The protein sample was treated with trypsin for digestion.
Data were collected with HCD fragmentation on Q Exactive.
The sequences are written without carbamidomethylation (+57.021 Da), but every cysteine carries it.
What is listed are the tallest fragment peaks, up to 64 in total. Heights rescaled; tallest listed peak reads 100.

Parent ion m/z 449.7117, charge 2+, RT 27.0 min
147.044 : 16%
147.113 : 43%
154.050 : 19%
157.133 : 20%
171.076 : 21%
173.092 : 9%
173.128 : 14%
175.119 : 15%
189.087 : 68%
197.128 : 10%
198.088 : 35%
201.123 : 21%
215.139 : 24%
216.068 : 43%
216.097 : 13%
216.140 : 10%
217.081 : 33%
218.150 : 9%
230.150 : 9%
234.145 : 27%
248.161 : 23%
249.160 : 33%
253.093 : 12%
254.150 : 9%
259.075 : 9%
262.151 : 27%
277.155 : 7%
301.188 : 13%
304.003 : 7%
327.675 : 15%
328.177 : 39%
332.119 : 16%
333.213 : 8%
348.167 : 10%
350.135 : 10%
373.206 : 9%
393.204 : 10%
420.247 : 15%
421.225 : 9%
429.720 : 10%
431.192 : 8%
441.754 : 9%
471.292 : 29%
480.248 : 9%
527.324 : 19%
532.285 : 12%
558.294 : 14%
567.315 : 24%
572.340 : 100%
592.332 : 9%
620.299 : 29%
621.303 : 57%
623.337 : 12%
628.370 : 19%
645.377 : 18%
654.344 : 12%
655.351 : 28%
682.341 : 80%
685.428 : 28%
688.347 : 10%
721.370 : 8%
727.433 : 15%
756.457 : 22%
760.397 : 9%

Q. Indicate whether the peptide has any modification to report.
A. Modifications to report: none.

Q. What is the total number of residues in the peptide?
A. The peptide is 8 residues long.

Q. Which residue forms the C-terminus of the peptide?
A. Lysine (K).

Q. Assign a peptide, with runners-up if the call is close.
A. SEDFSVSK [confident]

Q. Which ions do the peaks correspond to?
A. 147.113 (y1), 189.087 (a2), 217.081 (b2), 234.145 (y2), 333.213 (y3), 350.135 (int. DFS), 420.247 (y4), 567.315 (y5), 682.341 (y6)

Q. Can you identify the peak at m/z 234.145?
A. Ion: y2. m/z: 234.145. Corresponds to the last 2 residues (SK), charge 1+.

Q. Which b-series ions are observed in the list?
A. b2.

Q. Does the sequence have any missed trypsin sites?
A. There are none.

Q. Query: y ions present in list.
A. y1, y2, y3, y4, y5 and y6.